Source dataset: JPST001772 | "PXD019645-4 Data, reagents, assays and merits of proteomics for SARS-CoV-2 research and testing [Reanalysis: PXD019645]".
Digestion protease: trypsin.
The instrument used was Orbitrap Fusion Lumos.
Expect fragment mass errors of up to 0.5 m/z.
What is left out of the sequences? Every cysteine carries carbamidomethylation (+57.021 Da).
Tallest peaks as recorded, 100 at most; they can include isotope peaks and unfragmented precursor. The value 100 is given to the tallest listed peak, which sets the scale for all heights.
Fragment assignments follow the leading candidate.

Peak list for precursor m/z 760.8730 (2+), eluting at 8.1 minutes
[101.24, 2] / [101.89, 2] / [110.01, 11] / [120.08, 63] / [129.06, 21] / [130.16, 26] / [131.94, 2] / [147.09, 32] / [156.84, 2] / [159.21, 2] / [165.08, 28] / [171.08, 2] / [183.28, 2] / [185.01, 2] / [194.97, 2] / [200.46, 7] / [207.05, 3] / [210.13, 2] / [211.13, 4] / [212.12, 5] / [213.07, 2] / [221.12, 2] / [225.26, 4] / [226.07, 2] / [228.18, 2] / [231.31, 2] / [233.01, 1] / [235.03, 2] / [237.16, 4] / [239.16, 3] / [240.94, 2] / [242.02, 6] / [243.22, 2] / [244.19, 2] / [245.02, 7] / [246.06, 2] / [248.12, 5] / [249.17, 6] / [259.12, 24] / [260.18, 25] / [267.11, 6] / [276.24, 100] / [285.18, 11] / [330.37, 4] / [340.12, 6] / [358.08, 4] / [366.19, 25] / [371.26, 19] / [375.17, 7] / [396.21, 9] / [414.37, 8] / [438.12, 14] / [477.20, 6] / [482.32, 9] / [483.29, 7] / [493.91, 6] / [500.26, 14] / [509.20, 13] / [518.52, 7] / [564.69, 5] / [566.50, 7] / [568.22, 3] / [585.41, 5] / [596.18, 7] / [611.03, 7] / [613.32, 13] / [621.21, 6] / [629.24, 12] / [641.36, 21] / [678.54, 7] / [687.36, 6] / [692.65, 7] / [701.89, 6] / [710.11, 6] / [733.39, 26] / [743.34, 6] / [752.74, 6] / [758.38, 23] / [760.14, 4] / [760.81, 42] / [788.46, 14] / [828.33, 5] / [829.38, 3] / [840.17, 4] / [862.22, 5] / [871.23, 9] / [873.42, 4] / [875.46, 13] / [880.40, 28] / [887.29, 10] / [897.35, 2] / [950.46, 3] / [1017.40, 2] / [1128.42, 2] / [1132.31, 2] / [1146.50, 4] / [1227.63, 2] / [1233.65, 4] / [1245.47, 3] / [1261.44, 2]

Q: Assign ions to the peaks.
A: 147.09 y1 +K | 260.18 y2 +L | 733.39 y6 | 880.40 y7 +F | 509.20 y8++ +H | 1146.50 y9 +E | 687.36 y11++ +QV | 276.24 b2 +FQ | 375.17 b3 +V | 641.36 b5 +EH | 788.46 b6 +F | 875.46 b7 +S | 1261.44 b10 +QEE | 129.06 y1-H2O | 130.16 y1-NH3 | 371.26 y3-H2O | 1227.63 y10-H2O | 259.12 b2-NH3 | 248.12 a2 | 613.32 a5 | 500.26 y4-H2O or y8-H2O++ | 110.01 immonium H

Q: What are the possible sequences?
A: {"FQVEHFSQEELK": "99%"}

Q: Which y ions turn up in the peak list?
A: y1, y2, y6, y7, y8, y9 and y11.